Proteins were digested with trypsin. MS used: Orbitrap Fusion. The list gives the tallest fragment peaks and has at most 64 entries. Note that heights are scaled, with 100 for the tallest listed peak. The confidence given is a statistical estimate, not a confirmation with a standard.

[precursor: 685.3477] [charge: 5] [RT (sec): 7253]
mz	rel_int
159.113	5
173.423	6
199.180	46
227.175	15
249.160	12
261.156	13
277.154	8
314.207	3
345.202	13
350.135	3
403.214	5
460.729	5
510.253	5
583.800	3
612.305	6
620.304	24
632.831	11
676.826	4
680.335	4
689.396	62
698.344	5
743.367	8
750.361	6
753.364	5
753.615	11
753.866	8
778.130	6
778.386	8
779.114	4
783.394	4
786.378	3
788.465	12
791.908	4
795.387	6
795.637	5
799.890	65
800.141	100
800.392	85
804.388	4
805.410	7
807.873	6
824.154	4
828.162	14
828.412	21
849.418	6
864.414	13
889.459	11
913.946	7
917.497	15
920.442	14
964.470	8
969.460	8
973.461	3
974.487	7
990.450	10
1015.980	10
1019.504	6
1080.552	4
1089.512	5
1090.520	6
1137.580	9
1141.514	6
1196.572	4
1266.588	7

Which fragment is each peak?
199.18: a2 | 227.18: b2 | 261.16: y3 | 314.21: b3 | 403.21: y8++ | 460.73: y9++ | 510.25: y10++ | 583.80: y11++ | 612.31: y12++ | 620.30: y6 | 676.83: y13++ | 743.37: y21+++ | 750.36: y14++ | 805.41: y8 | 807.87: y15++ | 864.41: y16++ | 913.95: y17++ | 920.44: y9 | 964.47: y18++ | 1019.50: y10

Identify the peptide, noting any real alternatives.
LLSVEDRPVADGDKTVIDFEGFVDGKPFDGGK
Confidence: 0.99
Alternatives: none
Probable co-eluting peptide: YLPSGGAGTLGYEVPAAFGVK (3+), giving 277.15: b2 | 689.40: y7 | 788.47: y8 | 804.39: b9 | 974.49: b11